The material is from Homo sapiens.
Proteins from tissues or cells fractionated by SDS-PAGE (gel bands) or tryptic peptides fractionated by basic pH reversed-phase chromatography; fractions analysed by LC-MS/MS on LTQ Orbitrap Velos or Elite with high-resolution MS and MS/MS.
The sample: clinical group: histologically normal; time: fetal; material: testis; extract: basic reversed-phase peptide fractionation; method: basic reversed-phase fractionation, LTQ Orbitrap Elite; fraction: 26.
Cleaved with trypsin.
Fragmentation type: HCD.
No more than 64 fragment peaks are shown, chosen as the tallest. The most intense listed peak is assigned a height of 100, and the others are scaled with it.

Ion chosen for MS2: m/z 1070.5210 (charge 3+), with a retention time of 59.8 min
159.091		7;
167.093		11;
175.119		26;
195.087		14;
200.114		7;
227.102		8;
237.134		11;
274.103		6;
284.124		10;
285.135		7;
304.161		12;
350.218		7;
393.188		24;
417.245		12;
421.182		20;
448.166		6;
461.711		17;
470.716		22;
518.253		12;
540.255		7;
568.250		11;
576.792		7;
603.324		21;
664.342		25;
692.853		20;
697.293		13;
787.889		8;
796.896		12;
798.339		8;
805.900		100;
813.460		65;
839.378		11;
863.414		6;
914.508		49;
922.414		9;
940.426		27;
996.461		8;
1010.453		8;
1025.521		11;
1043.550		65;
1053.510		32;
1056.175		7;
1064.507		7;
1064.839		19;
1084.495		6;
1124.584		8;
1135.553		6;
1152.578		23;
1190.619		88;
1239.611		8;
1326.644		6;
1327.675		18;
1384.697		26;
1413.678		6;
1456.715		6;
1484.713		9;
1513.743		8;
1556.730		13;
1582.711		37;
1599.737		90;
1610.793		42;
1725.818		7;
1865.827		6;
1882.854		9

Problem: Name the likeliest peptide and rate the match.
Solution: [Carbamyl]-RFSFSGNTLVSSSADPEGHFETPIWIER - 0.99

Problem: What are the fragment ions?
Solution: y13++ = 805.900, b15 = 1599.737, y9 = 1190.619, y6 = 813.460, y8 = 1043.550, y7 = 914.508, y13 = 1610.793, b15-NH3 = 1582.711, b9 = 1053.510, b8 = 940.426, y1 = 175.119, y11 = 1384.697, y10++ = 664.342, b10 = 1152.578, b8++ = 470.716, y4 = 603.324, y11++ = 692.853, internal PEGH = 421.182, precursor-NH3+++ = 1064.839, y10 = 1327.675, b8-H2O++ = 461.711, internal GH = 195.087, internal PEGHFE = 697.293, y3 = 417.245, b9-H2O++ = 518.253, y2 = 304.161, y13-H2O++ = 796.896, a9 = 1025.521, internal PEGHF = 568.250, internal GH-CO = 167.093, b7 = 839.378, internal ADP = 284.124, b8-H2O = 922.414, b18 = 1882.854, b14 = 1484.713, y12 = 1513.743, a10 = 1124.584, internal PE = 227.102, b19++ = 1010.453, b11 = 1239.611, b1 = 200.114, internal HF = 285.135, precursor-H2O+++ = 1064.507, b10++ = 576.792, imm. W = 159.091, y14 = 1725.818, a14 = 1456.715, b18-NH3 = 1865.827, y20++ = 1135.553, internal SAD = 274.103, b13 = 1413.678, b12 = 1326.644, y14++ = 863.414

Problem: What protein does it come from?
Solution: Neutral alpha-glucosidase AB (GANAB, Q14697), residues 864 to 891.

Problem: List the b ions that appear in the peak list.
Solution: b1, b7, b8, b9, b10, b11, b12, b13, b14, b15, b18 and b19.

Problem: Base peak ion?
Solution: m/z 805.900 is y13++: the last 13 residues (PEGHFETPIWIER), charge 2+.

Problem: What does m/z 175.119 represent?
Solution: Assignment for m/z 175.119: y1, i.e. the last residue (R), charge 1+.